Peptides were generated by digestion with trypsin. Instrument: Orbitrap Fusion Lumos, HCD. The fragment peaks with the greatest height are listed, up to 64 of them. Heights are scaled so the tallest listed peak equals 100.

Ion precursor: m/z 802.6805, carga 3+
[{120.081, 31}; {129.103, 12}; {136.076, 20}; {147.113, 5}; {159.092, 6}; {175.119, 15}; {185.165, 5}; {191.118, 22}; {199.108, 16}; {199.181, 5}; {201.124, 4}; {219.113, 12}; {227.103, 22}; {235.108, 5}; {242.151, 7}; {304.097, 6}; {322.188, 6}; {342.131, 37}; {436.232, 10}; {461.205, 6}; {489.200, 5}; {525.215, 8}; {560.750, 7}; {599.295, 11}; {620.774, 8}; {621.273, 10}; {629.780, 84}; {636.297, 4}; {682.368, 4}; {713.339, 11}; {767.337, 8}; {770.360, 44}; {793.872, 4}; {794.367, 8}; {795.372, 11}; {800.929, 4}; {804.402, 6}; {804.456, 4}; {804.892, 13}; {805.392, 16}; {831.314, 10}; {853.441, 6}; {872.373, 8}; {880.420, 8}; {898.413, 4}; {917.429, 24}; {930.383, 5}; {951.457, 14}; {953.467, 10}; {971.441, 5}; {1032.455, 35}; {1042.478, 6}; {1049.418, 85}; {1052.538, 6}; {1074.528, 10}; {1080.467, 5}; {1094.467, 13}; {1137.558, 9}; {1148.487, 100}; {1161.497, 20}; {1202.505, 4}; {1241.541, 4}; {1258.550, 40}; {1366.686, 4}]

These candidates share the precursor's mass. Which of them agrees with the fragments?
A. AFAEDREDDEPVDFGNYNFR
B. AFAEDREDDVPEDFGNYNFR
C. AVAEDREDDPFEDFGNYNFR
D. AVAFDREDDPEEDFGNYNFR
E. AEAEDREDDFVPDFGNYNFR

The peptide is AFAEDREDDVPEDFGNYNFR (B). b and y ions with a match: 12 for A, 16 for B, 10 for C, 10 for D and 8 for E.

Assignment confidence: very strong, 99%
Interpreted peaks:
imm. F	120.081
imm. Y	136.076
y1	175.119
a2	191.118
int(PE-CO)	199.108
b2	219.113
int(PE)	227.103
y2	322.188
int(PED)	342.131
y3	436.232
int(PEDF)	489.200
b9^2+	525.215
y4	599.295
y10-H2O^2+	620.774
y10-NH3^2+	621.273
y10^2+	629.780
y5	713.339
y6	770.360
y7	917.429
y8	1032.455
b9	1049.418
y18^2+	1094.467
b10	1148.487
y9	1161.497
y10	1258.550